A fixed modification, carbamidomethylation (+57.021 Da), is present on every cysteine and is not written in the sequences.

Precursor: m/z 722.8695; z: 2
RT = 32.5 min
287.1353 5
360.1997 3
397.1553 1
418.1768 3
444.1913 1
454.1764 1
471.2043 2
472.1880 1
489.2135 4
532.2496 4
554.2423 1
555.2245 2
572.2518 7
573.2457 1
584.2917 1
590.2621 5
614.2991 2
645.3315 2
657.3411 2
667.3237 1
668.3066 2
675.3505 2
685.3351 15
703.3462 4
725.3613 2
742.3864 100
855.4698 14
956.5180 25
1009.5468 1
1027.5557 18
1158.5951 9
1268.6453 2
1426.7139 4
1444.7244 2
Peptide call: TGQMATIPIGDQGR
ID confidence: 0.99
Other contenders: none found
PTMs: none; Calculated monoisotopic mass: 1443.7140 Da; Precursor mass error: +7.2 ppm; Intensity explained: 92%; Bonds covered: 8 of 13; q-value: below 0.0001; Neutral mass: 1443.724 Da; Residues the ladder does not order: T1-Q3, G10-D11, Q12-R14
Peak identities:
  287.1353 b(3)
  360.1997 y(3)
  418.1768 b(4)
  471.2043 b(5)-H2O
  472.1880 b(5)-NH3
  489.2135 b(5)
  532.2496 y(5)
  572.2518 b(6)-H2O
  590.2621 b(6)
  645.3315 y(6)
  675.3505 a(7)
  685.3351 b(7)-H2O
  703.3462 b(7)
  725.3613 y(7)-NH3
  742.3864 y(7)
  855.4698 y(8)
  956.5180 y(9)
  1009.5468 y(10)-H2O
  1027.5557 y(10)
  1158.5951 y(11)
  1268.6453 y(12)-H2O
  1444.7244 precursor

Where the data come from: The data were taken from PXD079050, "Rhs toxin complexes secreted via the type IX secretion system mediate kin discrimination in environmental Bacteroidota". Species of origin: Chryseobacterium nematophagum. The sample: material: culture supernatant (secreted proteins); genotype: wild type; time: overnight culture; extract: TCA precipitation. Proteins were cut into peptides with trypsin. Analysis was carried out on timsTOF HT.